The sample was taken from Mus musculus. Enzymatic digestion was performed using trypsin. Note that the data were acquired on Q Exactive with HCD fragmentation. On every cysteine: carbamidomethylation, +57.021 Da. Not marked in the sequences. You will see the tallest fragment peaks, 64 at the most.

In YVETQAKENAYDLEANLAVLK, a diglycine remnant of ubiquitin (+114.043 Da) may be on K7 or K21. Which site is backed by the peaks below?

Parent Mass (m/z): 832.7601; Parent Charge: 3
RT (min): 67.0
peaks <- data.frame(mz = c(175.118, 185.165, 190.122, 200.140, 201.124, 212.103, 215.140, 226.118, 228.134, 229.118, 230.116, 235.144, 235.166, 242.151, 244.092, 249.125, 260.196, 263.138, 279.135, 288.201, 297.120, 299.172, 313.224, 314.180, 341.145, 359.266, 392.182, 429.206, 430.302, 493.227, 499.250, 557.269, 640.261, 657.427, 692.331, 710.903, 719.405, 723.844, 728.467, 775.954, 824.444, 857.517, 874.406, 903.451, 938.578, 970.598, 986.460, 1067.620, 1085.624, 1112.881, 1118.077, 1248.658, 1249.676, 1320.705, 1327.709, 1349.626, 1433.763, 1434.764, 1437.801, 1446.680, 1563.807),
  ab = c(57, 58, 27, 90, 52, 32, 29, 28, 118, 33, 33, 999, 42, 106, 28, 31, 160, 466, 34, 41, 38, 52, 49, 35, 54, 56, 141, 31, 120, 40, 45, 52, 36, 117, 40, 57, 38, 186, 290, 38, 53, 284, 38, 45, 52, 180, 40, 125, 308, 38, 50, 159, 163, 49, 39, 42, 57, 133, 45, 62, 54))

The peptide is YVETQAK(+114.04)ENAYDLEANLAVLK; the site is K7. Take y7 at 728.467, y8 at 857.517 and y10 at 1085.624: this evidence fits K7 and not K21.

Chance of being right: 99%
Ion assignments: y2 (260.196); y3 (359.266); y4 (430.302); y6 (657.427); y7 (728.467); y8 (857.517); y9 (970.598); y10 (1085.624); y13 (1433.763); b2 (263.138); b3 (392.182); b4 (493.227); b6 (692.331); y10-H2O (1067.620); a2 (235.144); internal NL-CO (200.140); internal VE-CO (201.124); internal TQ-H2O (212.103); internal NL (228.134); internal VE (229.118); internal TQ (230.116); internal EN (244.092); internal ANL (299.172); internal AK(+114.04) (314.180); internal AK(+114.04)EN (557.269)